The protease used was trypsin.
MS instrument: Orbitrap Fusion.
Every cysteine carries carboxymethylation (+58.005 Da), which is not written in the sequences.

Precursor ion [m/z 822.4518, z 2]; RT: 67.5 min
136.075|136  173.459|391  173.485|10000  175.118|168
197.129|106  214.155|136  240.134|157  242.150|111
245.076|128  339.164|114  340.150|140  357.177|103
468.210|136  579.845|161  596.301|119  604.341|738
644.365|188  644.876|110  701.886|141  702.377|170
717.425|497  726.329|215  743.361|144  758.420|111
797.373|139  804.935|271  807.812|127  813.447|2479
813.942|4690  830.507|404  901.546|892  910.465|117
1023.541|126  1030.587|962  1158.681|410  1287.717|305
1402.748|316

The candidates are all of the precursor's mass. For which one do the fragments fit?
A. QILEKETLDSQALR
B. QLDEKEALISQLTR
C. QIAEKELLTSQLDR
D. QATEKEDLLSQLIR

B.

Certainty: 0.99
Marked peaks: 175.118 = y1, 214.155 = a2, 242.150 = b2, 245.076 = int DE, 339.164 = b3-H2O, 340.150 = b3-NH3, 357.177 = b3, 468.210 = b4-H2O, 579.845 = y10++, 596.301 = b5-H2O, 604.341 = y5, 644.365 = y11++, 701.886 = y12++, 717.425 = y6, 726.329 = b6-NH3, 743.361 = b6, 758.420 = y13++, 797.373 = b7-NH3, 813.447 = prec-H2O++, 813.942 = prec-NH3++, 830.507 = y7, 901.546 = y8, 1023.541 = b9-NH3, 1030.587 = y9, 1158.681 = y10, 1287.717 = y11, 1402.748 = y12